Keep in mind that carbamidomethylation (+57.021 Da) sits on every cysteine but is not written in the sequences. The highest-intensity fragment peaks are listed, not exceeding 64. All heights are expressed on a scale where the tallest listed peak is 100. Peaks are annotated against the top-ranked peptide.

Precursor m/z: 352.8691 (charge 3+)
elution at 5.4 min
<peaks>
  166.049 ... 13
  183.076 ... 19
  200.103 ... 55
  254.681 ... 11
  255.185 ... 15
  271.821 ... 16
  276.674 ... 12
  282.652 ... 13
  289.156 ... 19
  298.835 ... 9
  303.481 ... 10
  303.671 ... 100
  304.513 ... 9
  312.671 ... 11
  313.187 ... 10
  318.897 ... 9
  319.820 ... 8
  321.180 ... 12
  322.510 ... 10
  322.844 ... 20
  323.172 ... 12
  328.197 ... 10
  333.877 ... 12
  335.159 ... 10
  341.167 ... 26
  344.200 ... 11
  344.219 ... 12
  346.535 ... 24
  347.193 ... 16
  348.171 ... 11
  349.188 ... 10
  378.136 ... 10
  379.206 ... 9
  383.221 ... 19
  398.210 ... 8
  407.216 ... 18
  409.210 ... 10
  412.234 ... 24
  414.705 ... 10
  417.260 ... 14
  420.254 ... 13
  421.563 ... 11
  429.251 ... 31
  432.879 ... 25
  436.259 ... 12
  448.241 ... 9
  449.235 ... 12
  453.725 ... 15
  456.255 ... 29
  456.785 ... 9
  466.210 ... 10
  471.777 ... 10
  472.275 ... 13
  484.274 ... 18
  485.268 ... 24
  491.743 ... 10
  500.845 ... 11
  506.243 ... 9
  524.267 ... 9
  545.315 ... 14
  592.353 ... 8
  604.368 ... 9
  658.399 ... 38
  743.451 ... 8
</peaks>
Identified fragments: 417.260 y2, 545.315 y3, 658.399 y4, 429.251 y6(2+), 200.103 b2, 183.076 b2-NH3, 347.193 prec-NH3(3+)
Candidates: {"AQAQLQK[+114.0429]R": "probable"}
Theoretical neutral mass: 1055.5836 Da
Precursor mass error: +1.8 ppm
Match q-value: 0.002
From protein: Coiled-coil domain-containing protein 50 (CCDC50, Q8IVM0)
Location: 69-76
Neutral mass: 1055.585 Da
Order taken from the database: A1-Q2, A3-Q4, K7-R8

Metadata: Taxonomy: Homo sapiens. Recorded for this sample: treatment: vehicle (DMSO). Protease used: trypsin. MS2 spectra: HCD, acquired on Orbitrap Fusion Lumos.